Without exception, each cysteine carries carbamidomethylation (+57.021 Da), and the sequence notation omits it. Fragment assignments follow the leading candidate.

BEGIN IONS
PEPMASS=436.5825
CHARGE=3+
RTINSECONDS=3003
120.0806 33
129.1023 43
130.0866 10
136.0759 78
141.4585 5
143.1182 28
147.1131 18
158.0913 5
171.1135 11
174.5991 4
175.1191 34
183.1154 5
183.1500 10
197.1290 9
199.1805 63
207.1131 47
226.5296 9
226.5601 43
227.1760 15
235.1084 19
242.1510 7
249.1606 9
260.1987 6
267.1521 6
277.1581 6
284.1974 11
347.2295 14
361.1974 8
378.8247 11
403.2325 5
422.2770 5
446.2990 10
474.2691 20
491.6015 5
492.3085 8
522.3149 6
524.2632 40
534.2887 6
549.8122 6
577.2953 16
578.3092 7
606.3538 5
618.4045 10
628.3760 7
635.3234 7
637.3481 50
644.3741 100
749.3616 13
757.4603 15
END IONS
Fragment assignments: 136.0759 = immonium Y; 129.1023 = y1-H2O; 147.1131 = y1; 347.2295 = y3; 749.3616 = b6; 130.0866 = y1-NH3; 446.2990 = y4; 635.3234 = b5; 260.1987 = y2
Potential peptides:
1) SRLYDNLVSLK: 99%
Modifications: none | Chemical formula: C58H98N16O18 | Calculated monoisotopic mass: 1306.7245 Da | Precursor error: +0.9 ppm | Matched intensity: 22% | Cleavages seen: 6 of 10 | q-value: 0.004 | Protein: Aspartate aminotransferase (FOMPIDRAFT_1021952, S8ELT9) | Residues: 348-358 | Precursor neutral mass: 1306.726 Da

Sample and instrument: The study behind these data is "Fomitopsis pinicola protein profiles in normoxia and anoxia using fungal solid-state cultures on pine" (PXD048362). The sample under study is from Fomitopsis pinicola. Digested with trypsin. The experiment used Orbitrap Exploris 480 as its mass spectrometer.